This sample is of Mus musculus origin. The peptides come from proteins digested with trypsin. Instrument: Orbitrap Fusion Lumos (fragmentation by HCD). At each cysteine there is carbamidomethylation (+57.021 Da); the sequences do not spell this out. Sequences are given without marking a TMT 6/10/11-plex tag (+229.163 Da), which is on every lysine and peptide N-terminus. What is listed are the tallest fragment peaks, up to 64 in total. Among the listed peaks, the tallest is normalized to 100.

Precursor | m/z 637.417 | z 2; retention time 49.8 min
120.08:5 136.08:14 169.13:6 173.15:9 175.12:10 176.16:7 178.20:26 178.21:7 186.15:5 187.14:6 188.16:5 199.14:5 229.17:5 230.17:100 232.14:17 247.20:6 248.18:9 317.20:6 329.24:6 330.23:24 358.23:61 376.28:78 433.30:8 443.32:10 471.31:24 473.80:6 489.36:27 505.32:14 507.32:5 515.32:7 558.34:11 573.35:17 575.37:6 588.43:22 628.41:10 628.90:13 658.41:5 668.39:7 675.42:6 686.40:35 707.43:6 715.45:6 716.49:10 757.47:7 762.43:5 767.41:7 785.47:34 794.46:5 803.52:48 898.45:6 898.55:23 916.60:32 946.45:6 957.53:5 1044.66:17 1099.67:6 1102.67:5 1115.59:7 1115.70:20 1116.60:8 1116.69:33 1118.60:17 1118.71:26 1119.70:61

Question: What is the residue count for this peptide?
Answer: Length: 7 residues.

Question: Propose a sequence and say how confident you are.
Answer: QISQVLK
Est. probability: 99%

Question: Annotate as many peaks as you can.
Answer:
230.17	intact tag
330.23	a1
358.23	b1
376.28	y1
443.32	a2
471.31	b2
489.36	y2
558.34	b3
588.43	y3
628.41	parent-H2O^2+
628.90	parent-NH3^2+
658.41	a4
668.39	b4-H2O
686.40	b4
716.49	y4
757.47	a5
785.47	b5
803.52	y5
898.55	b6
916.60	y6

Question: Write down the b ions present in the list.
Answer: b1, b2, b3, b4, b5 and b6.

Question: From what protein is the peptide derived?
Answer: Rho GTPase-activating protein 35 (Arhgap35, Q91YM2), residues 750 to 756.